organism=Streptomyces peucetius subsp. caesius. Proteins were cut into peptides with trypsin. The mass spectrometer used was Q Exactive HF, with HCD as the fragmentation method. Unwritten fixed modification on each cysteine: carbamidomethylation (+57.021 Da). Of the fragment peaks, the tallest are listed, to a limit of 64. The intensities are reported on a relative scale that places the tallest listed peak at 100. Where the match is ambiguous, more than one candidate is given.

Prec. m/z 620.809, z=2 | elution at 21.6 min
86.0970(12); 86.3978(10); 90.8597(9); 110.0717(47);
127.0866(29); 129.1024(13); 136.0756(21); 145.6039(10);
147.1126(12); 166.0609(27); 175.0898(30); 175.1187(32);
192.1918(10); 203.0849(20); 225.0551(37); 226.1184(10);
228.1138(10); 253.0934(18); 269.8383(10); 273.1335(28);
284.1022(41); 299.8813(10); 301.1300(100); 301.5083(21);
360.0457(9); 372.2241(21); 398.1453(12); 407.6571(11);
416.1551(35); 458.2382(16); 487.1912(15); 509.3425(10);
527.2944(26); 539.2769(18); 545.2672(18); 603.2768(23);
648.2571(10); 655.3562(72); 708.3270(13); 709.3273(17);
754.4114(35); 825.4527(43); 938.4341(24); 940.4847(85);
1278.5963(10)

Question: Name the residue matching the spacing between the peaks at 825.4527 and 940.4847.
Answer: The gap comes to 115.0320. The residue that fits is aspartate (D), residue mass 115.0269.

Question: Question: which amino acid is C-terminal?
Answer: The residue is arginine (R).

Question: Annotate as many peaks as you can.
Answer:
175.1187  y1
527.2944  y5
655.3562  y7
754.4114  y8
825.4527  y9
940.4847  y10
539.2769  y11(2+)
301.1300  b2
416.1551  b3
487.1912  b4
398.1453  b3-H2O
273.1335  a2
226.1184  int. GAP
253.0934  int. HD
110.0717  imm. H
136.0756  imm. Y

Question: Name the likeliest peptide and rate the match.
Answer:
1) YHDAVGAPGTPR, secure, 99%

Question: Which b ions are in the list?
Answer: b2, b3 and b4.